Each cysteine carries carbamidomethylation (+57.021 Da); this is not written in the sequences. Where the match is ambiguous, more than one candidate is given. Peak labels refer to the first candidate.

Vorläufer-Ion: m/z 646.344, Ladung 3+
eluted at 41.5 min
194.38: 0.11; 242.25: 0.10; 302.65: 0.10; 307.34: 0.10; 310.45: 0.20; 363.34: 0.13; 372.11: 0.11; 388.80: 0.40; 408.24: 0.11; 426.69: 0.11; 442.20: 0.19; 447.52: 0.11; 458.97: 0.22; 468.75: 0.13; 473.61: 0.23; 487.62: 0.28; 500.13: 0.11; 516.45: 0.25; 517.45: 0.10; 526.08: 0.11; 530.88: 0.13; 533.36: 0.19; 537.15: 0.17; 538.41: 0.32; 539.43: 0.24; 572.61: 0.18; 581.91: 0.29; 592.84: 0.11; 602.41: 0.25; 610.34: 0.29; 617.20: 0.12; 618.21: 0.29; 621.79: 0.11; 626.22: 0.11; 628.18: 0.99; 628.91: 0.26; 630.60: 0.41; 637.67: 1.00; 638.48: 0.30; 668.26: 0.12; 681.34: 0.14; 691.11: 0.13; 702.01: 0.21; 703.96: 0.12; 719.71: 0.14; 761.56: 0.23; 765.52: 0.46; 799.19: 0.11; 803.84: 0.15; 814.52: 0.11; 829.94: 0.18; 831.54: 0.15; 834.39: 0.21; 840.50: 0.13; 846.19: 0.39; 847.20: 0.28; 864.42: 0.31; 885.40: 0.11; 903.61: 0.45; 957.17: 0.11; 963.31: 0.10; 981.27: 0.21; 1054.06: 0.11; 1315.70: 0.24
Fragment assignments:
| m/z | ion |
|---|---|
| 602.41 | y5 |
| 864.42 | y7 |
| 703.96 | y12++ |
| 834.39 | y14++ |
| 668.26 | b11++ |
| 846.19 | b14++ |
| 630.60 | y11-H2O++ |
| 885.40 | b7-H2O |
| 903.61 | b15++ or b7 |
Potential peptides:
1. RNFIEENAVYVKNLDI | very likely, 90%
PTMs: none
Formula: C87H137N23O27
Monoisotopic mass: 1936.0054 Da
Backbone bonds with an ion: 5 of 15
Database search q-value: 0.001
Protein match: DNA gyrase subunit B (gyrB, A0A2T5IIJ3)
Position in protein: 630-645
Precursor neutral mass: 1936.010 Da
Residues the ladder does not order: R1-N2, F3-I4, E5-V9, Y10-V11, K12-L14, D15-I16

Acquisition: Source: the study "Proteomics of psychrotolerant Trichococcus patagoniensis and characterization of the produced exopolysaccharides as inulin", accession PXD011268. Taxon: Trichococcus patagoniensis. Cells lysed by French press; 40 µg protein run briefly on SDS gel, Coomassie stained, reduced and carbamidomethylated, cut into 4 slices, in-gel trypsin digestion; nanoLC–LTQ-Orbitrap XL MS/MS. The sample: strain: DSM 18806T; material: cells; treatment: growth at 30 °C; extract: French press lysate, in-gel tryptic digest; fraction: gel slice a. Digestion was done with trypsin. Precursor fragmentation: CID. Fragment masses are of low resolution, good to about 0.5 m/z.